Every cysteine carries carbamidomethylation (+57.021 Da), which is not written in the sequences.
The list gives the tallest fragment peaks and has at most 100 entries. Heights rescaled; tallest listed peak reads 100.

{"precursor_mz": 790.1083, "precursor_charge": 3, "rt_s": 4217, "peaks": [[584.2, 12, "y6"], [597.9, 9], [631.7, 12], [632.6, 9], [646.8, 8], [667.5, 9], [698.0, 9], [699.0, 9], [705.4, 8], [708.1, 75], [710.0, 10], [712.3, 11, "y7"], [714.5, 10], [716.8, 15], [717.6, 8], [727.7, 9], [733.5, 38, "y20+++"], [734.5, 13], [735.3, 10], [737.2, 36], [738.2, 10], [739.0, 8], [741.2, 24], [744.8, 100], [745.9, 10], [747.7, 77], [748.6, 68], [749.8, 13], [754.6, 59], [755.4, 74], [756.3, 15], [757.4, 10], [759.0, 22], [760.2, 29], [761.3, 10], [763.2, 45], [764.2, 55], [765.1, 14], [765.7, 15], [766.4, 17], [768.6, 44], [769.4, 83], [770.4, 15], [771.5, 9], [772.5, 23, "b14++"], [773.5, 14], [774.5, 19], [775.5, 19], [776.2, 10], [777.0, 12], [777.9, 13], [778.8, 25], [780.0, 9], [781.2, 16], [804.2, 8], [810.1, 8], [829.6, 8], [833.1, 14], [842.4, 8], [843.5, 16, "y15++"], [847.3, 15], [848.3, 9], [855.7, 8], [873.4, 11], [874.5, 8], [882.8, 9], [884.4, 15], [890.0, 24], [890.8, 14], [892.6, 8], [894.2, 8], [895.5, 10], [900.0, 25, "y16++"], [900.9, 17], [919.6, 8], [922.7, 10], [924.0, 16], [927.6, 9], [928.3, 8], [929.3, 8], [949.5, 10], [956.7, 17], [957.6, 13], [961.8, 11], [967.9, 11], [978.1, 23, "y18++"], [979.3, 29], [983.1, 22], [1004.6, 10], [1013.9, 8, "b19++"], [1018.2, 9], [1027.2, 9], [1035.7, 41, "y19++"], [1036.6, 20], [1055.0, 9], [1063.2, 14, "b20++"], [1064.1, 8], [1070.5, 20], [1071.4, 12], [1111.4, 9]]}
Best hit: GLKDGVILCTLMNKLQPGSVPK (0.98)
Modifications: only the fixed ones | Molecular formula: C104H182N28O30S2 | Calculated monoisotopic mass: 2367.3018 Da | Explained intensity: 11% | Backbone bonds with an ion: 10 of 21 | Order taken from the database: G1-L2, G5-V6, L8-K14, P17-S19, P21-K22

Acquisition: The proteins were cleaved with trypsin. Ion dissociation was performed by CID. Fragment masses are of low resolution, good to about 0.5 m/z.